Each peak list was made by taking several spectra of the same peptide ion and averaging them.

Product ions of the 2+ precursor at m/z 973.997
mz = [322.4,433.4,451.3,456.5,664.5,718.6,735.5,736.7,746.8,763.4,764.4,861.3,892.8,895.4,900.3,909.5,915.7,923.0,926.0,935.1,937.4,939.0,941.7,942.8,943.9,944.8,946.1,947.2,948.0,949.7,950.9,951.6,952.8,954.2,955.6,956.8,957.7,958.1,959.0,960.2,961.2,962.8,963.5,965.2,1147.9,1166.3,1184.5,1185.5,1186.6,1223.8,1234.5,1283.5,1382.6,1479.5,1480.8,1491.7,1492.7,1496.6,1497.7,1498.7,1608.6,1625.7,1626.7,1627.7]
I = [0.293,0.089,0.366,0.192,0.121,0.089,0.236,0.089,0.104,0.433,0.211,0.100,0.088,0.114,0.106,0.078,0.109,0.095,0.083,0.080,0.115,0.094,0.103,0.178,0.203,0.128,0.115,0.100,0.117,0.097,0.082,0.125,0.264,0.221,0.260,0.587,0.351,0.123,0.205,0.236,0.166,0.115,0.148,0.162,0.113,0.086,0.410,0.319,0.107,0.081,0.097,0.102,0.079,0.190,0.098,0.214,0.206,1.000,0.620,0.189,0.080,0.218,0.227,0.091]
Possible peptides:
1) RVAEAHVPNFIFDEFR (90%)
Modifications: none
Explained intensity: 45%
Bonds covered: 6 of 15
Fragment annotation: y2 +FR (322.4) | y3 +E (451.3) | y9 (1184.5) | y10 +V (1283.5) | y12 +AH (1491.7) | b6 (664.5) | b7 +V (763.4) | b11 (1234.5) | b13 +FD (1496.6) | b14 +E (1625.7) | b14-NH3 (1608.6) | a7 (735.5) | p-H2O(2+) (965.2) | b7 M+1 (764.4) | y9 M+1 (1185.5) | y12 M+1 (1492.7) | b13 M+1 (1497.7) | b14 M+1 (1626.7)

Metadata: Derived from Rattus norvegicus. Precursors were fragmented using CID. The fragment scans are low resolution (about ±0.5 m/z).